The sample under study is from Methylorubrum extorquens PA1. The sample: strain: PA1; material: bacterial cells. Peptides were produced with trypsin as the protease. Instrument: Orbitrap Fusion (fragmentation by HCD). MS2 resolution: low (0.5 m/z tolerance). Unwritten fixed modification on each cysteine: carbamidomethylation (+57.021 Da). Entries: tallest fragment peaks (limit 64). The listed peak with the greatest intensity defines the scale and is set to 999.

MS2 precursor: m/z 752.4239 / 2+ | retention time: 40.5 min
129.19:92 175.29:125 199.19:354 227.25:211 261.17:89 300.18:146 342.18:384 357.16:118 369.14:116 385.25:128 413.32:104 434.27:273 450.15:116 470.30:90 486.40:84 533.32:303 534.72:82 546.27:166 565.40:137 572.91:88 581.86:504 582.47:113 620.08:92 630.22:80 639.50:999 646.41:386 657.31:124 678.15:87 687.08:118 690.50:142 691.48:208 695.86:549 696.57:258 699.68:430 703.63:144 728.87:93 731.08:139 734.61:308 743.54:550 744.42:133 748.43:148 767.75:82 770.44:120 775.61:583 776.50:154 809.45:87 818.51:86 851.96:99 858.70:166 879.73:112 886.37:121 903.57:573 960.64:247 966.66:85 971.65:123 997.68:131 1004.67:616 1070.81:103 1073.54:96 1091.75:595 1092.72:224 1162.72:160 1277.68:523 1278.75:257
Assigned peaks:
- y1, 175.29
- a2, 199.19
- b2, 227.25
- b3, 342.18
- a4, 385.25
- b4, 413.32
- y4, 434.27
- b9++, 486.40
- y5, 533.32
- y10++, 546.27
- y11++, 581.86
- y12++, 639.50
- y6, 646.41
- y13++, 695.86
- prec-H2O++, 743.54
- y7, 775.61
- y7 iso1, 776.50
- y8, 903.57
- b9, 971.65
- y9, 1004.67
- b10, 1070.81
- y10, 1091.75
- y10 iso1, 1092.72
- y11, 1162.72
- y12, 1277.68
- y12 iso1, 1278.75
Assignment: ILDASTKEIVSTAR
ID confidence: 0.99
Formula: C64H114N18O23
Mass error: +1.9 ppm
Precursor neutral mass: 1502.833 Da
Order not shown by the fragments: S11-A13